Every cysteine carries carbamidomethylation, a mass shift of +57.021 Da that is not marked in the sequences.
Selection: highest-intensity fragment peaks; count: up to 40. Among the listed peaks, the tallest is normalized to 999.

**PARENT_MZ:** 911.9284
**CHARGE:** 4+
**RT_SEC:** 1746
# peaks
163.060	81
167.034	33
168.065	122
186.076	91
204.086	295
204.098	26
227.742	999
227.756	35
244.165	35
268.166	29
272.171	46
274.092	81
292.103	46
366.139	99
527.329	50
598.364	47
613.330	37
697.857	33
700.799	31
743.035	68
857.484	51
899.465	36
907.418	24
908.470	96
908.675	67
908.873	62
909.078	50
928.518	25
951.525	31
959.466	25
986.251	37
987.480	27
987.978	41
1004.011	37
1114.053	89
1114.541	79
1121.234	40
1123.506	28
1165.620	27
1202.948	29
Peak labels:
* 244.165 = y2 +PK
* 987.480 = y18^2+
* 1114.053 = y21^2+ +PGV
* 743.035 = y21^3+
* 700.799 = b15-18^2+
* 907.418 = p-18^4+
* 987.978 = y18^2+ isotope
Best candidate: SDSHGLGSSLTDSSSPGVGASCRPSSQPIM(ox)SQNLPK (confidence 0.60); else anything else (confidence 0.40)

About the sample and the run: Digested with trypsin. Ion dissociation was performed by HCD.